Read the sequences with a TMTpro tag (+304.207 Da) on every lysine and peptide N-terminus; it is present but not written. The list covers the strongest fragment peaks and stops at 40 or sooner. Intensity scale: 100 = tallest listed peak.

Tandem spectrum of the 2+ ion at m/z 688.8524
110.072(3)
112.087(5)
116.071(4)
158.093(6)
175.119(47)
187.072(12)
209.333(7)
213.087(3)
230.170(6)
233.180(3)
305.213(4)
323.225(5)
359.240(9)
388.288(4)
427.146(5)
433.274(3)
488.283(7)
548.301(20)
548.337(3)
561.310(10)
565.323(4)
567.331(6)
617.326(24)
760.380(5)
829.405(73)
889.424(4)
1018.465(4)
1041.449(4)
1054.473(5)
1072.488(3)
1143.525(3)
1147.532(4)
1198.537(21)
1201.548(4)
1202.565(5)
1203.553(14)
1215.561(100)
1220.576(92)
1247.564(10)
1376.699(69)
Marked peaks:
175.119	y1
359.240	y3
488.283	y4
617.326	y5
829.405	y7
433.274	b1
548.301	b2
760.380	b4
889.424	b5
1018.465	b6
158.093	y1-NH3
1376.699	p
112.087	imm R-NH3
305.213	cleaved tag
Shortlist:
1. QDPDEEALR 99%
Modified residues: only the fixed ones
Elemental formula: C51[13C]7H94N14[15N]2O22
Intensity explained: 45%
Cleavages seen: 6 of 8
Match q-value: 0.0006
From protein: LIM domain-binding protein 3 (LDB3, O75112)
Cleavage: one end was not made by the enzyme

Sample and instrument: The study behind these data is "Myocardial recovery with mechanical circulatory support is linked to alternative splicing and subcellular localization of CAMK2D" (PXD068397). The sample was obtained from Homo sapiens. Proteolysis was carried out with trypsin. Run on Q Exactive HF-X. Processing: isotope clusters collapsed and converted to charge 1; other peaks left as measured.